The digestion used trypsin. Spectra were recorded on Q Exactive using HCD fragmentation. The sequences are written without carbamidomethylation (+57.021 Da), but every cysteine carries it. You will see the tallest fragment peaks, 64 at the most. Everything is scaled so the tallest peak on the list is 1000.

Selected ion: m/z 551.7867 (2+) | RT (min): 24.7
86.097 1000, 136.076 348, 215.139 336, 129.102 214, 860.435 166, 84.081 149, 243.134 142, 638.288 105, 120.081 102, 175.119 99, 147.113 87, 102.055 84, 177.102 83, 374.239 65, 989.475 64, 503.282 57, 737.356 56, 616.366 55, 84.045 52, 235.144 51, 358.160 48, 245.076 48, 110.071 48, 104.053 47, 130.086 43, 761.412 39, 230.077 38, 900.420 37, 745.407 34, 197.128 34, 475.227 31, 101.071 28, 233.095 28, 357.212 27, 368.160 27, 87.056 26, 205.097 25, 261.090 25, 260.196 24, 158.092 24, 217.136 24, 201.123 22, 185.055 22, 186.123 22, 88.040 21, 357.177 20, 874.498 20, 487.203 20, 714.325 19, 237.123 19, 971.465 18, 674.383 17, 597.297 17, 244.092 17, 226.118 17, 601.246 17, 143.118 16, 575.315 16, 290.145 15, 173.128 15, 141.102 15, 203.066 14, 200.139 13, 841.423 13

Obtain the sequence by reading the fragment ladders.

Precursor record: m/z 551.7867 | charge 2+ | neutral mass 1101.559 Da.

y series, reading in from the C-terminus, initial value water plus a proton (19.018):
y1 147.113: +128.095 = K
y2 260.196: +113.083 = L/I
y3 374.239: +114.043 = N
y4 503.282: +129.043 = E
y5 616.366: +113.084 = L/I
y6 745.407: +129.041 = E
y7 860.435: +115.028 = D
y8 989.475: +129.040 = E
From the end of the y ladder to the whole peptide (MH+): 113.09 = L/I

b series from the N-terminal end, starting value H+ (1.007):
b2 243.134: +242.127 = possibly E + L/I, or K + N
b3 358.160: +115.026 = D
b4 487.203: +129.043 = E

Matched to LEDELENLK, 1101.555 Da calc. The masses do not tell L from I, so that choice is not read from the ladders.

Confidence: 99%
Ions assigned:
| m/z | ion |
|---|---|
| 147.113 | y1+ |
| 260.196 | y2+ |
| 374.239 | y3+ |
| 503.282 | y4+ |
| 616.366 | y5+ |
| 745.407 | y6+ |
| 860.435 | y7+ |
| 989.475 | y8+ |
| 243.134 | b2+ |
| 358.160 | b3+ |
| 487.203 | b4+ |
| 129.102 | y1-H2O+ |
| 130.086 | y1-NH3+ |
| 357.212 | y3-NH3+ |
| 971.465 | y8-H2O+ |
| 215.139 | a2+ |
| 244.092 | internal EN |
| 245.076 | internal ED |
| 357.177 | internal LEN |
| 84.045 | imm. E-H2O |
| 84.081 | imm. K-NH3 |
| 86.097 | imm. L/I |
| 87.056 | imm. N |
| 88.040 | imm. D |
| 102.055 | imm. E |
Another precursor seems to contribute: GFYVYNADR/2 at m/z 552.76, with y1+ 175.119, b2+ 205.097, y2+ 290.145, b3+ 368.160, y4+ 475.227, y5+ 638.288, y6+ 737.356, y7+ 900.420